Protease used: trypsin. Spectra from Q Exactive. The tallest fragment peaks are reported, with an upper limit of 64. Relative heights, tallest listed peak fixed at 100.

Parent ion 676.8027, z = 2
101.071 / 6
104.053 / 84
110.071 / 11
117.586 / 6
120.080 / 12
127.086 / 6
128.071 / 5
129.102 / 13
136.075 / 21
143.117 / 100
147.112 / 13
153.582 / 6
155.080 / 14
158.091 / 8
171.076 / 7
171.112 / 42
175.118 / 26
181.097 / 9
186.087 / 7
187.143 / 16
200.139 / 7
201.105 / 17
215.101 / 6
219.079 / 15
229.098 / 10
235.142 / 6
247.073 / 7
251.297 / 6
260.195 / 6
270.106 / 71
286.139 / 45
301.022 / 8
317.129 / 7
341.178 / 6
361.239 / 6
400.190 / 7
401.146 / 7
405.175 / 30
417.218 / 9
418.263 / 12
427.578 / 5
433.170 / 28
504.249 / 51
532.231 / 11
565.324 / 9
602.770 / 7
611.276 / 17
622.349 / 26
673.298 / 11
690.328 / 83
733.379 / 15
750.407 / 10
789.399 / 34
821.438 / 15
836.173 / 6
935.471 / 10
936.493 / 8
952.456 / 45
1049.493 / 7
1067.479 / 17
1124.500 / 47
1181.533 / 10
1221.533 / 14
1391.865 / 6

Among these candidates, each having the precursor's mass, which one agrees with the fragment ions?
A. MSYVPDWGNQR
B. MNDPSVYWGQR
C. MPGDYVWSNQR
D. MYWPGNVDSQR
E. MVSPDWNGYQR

The answer is C. Matched b and y ions by option: 4 for A, 2 for B, 11 for C, 2 for D and 2 for E.

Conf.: confident, 99%
Ions assigned:
Imm-Q: 101.071
Imm-M: 104.053
internal PG-CO: 127.086
Imm-Y: 136.075
internal PG: 155.080
y1-NH3+: 158.091
y1+: 175.118
a2+: 201.105
b2+: 229.098
internal PGD: 270.106
y3-NH3+: 400.190
b4+: 401.146
y3+: 417.218
internal PGDY: 433.170
y4+: 504.249
y10-NH3++: 602.770
y10++: 611.276
y5-NH3+: 673.298
y5+: 690.328
y6+: 789.399
y7+: 952.456
y8+: 1067.479
y9+: 1124.500
Probably mixed in: AVDMNAQGFGTLK (2+), giving y1+ 147.112, b2+ 171.112, y2+ 260.195, b3+ 286.139, y3+ 361.239, y4+ 418.263, y6+ 622.349, y7+ 750.407